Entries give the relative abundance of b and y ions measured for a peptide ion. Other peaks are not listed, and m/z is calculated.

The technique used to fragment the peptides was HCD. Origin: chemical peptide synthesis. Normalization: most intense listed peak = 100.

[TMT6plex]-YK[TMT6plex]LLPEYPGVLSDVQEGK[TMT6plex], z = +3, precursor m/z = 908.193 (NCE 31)
```
683.413: 100% (b7++)
488.833: 88% (b4++)
601.881: 75% (b6++)
809.984: 62% (b10++)
991.526: 62% (y7)
433.297: 50% (y2)
690.398: 50% (y4)
760.450: 50% (b9++)
866.526: 50% (b11++)
967.556: 50% (b13++)
976.660: 50% (b4)
1104.610: 50% (y8)
1357.752: 50% (y11)
376.276: 38% (y1)
562.340: 38% (y3)
679.380: 38% (y11++)
789.467: 38% (y5)
432.291: 25% (b3++)
904.494: 25% (y6)
1365.818: 25% (b7)
731.939: 12% (b8++)
910.042: 12% (b12++)
1017.090: 12% (b14++)
1202.755: 12% (b6)
1260.700: 12% (y10)
```

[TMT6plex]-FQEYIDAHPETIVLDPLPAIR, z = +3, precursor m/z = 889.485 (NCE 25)
```
1001.012: 100% (b15++)
666.430: 90% (y6)
617.309: 38% (b8++)
1025.514: 35% (b6)
1433.836: 35% (y13)
821.470: 32% (y15++)
886.956: 29% (b13++)
1096.551: 24% (b7)
1233.610: 24% (b8)
717.422: 19% (y13++)
837.422: 18% (b12++)
894.541: 17% (y8)
993.609: 16% (y9)
781.457: 13% (y7)
730.356: 12% (b10++)
780.880: 12% (b11++)
943.498: 12% (b14++)
1207.741: 8% (y11)
785.951: 5% (y14++)
175.119: 4% (y1)
1106.693: 4% (y10)
456.293: 3% (y4)
634.340: 3% (b3)
797.403: 3% (b4)
1106.080: 3% (b17++)
1336.783: 3% (y12)
665.835: 2% (b9++)
910.487: 2% (b5)
1017.057: 2% (y18++)
1049.538: 2% (b16++)
1145.608: 2% (y20++)
1190.125: 2% (b19++)
1246.667: 2% (b20++)
```

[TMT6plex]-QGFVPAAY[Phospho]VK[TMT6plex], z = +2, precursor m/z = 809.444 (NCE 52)
```
415.250: 100% (b2)
358.229: 73% (b1)
562.319: 50% (b3)
376.276: 30% (y1)
661.387: 13% (b4)
475.344: 10% (y2)
718.374: 2% (y3)
829.477: 2% (b6)
789.411: 1% (y4)
```

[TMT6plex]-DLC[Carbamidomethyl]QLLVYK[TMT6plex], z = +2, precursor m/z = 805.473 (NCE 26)
```
539.339: 100% (y2)
1071.607: 80% (b7)
859.455: 60% (b5)
972.539: 58% (b6)
638.407: 55% (y3)
751.492: 52% (y4)
376.276: 50% (y1)
345.197: 42% (b1)
1234.670: 34% (b8)
458.281: 33% (b2)
1152.665: 30% (y7)
746.370: 28% (b4)
864.576: 27% (y5)
1265.749: 24% (y8)
618.312: 23% (b3)
992.634: 16% (y6)
```

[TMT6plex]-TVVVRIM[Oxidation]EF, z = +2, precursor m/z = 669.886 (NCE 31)
```
529.355: 100% (b3)
587.347: 95% (b8++)
331.218: 84% (b1)
628.423: 69% (b4)
430.286: 61% (b2)
392.766: 58% (b5++)
1008.555: 56% (y8)
909.486: 37% (y7)
810.418: 21% (y6)
166.086: 18% (y1)
442.164: 18% (y3)
522.826: 18% (b7++)
449.308: 15% (b6++)
711.349: 13% (y5)
295.129: 11% (y2)
```

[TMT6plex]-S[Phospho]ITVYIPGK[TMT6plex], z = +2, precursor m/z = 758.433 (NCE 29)
```
530.350: 100% (y3)
806.497: 24% (y5)
986.516: 20% (b6)
643.434: 19% (y4)
397.169: 15% (b1)
873.432: 13% (b5)
1006.613: 13% (y7)
905.566: 8% (y6)
376.276: 7% (y1)
1119.698: 7% (y8)
710.369: 4% (b4)
433.297: 2% (y2)
510.253: 2% (b2)
611.300: 1% (b3)
```

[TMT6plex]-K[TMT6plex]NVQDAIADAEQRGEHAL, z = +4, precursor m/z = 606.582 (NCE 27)
```
695.376: 100% (b15+++)
741.062: 91% (b16+++)
707.409: 76% (b9++)
505.754: 73% (y9++)
203.139: 39% (y2)
557.835: 36% (b6++)
405.714: 29% (y7++)
614.377: 29% (b7++)
522.316: 27% (b5++)
807.449: 17% (b11++)
132.102: 12% (y1)
340.198: 11% (y3)
400.773: 11% (b3++)
649.895: 10% (b8++)
764.741: 9% (b17+++)
742.927: 8% (b10++)
633.355: 7% (b13+++)
464.803: 6% (b4++)
690.847: 6% (y13++)
652.362: 4% (b14+++)
810.422: 4% (y7)
294.218: 3% (b1++)
526.262: 3% (y5)
598.786: 3% (y11++)
351.239: 2% (b2++)
470.236: 2% (y8++)
1042.560: 2% (b15++)
1125.528: 2% (y10)
682.363: 1% (y6)
748.360: 1% (y14++)
1010.501: 1% (y9)
```

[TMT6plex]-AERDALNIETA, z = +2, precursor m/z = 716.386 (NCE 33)
```
621.338: 100% (b9++)
671.862: 36% (b10++)
500.275: 31% (b7++)
556.817: 23% (b8++)
191.103: 16% (y2)
701.378: 7% (b4)
999.542: 5% (b7)
1241.669: 5% (b9)
443.253: 4% (b6++)
320.145: 3% (y3)
430.250: 3% (b2)
1112.626: 3% (b8)
301.207: 2% (b1)
386.711: 2% (b5++)
885.499: 2% (b6)
```

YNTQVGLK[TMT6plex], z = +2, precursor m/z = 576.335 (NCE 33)
```
546.381: 100% (y3)
376.276: 48% (y1)
645.450: 40% (y4)
278.114: 28% (b2)
489.360: 13% (y2)
379.161: 11% (b3)
507.220: 4% (b4)
773.508: 4% (y5)
874.556: 4% (y6)
```

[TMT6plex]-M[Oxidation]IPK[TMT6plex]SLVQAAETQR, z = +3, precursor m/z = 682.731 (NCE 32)
```
778.952: 100% (y12++)
821.984: 43% (b11++)
175.119: 41% (y1)
835.494: 41% (y13++)
404.225: 37% (y3)
622.396: 34% (b7++)
803.401: 33% (y7)
757.462: 29% (b10++)
686.425: 26% (b8++)
572.862: 25% (b6++)
902.469: 24% (y8)
377.206: 23% (b1)
721.944: 22% (b9++)
675.342: 20% (y6)
490.290: 19% (b2)
604.305: 13% (y5)
936.537: 13% (b13++)
516.320: 11% (b5++)
872.508: 11% (b12++)
1102.585: 10% (y10)
1015.553: 9% (y9)
472.804: 8% (b4++)
303.178: 5% (y2)
533.268: 5% (y4)
730.425: 5% (y11++)
```

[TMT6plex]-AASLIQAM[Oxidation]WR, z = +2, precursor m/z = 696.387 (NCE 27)
```
301.207: 100% (b1)
175.119: 86% (y1)
685.445: 72% (b5)
372.244: 62% (b2)
572.361: 62% (b4)
1031.576: 41% (b8)
813.503: 38% (b6)
884.540: 38% (b7)
459.276: 34% (b3)
361.198: 24% (y2)
707.329: 24% (y5)
820.413: 24% (y6)
1020.530: 21% (y8)
579.271: 17% (y4)
933.497: 10% (y7)
```

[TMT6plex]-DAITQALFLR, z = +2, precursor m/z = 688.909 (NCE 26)
```
175.119: 100% (y1)
345.197: 89% (b1)
529.318: 56% (b3)
416.234: 44% (b2)
942.546: 39% (b7)
1032.620: 39% (y9)
848.499: 33% (y7)
1089.614: 33% (b8)
829.462: 28% (b6)
1202.698: 28% (b9)
961.583: 22% (y8)
630.366: 17% (b4)
758.425: 17% (b5)
288.203: 11% (y2)
435.271: 11% (y3)
548.355: 11% (y4)
619.393: 11% (y5)
```

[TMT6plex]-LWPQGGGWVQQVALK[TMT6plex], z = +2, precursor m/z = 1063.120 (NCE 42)
```
343.254: 100% (b1)
376.276: 32% (y1)
529.334: 25% (b2)
560.397: 15% (y3)
489.360: 13% (y2)
659.465: 6% (y4)
925.509: 4% (b7)
787.524: 3% (y5)
915.582: 3% (y6)
1111.589: 3% (b8)
754.445: 2% (b4)
626.386: 1% (b3)
868.488: 1% (b6)
1014.651: 1% (y7)
1210.657: 1% (b9)
```

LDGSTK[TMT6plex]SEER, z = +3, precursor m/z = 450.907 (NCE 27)
```
561.801: 100% (y8++)
619.315: 90% (y9++)
489.775: 14% (y6++)
229.118: 13% (b2)
533.291: 8% (y7++)
520.236: 7% (y4)
439.251: 6% (y5++)
304.162: 5% (y2)
175.119: 3% (y1)
286.140: 2% (b3)
```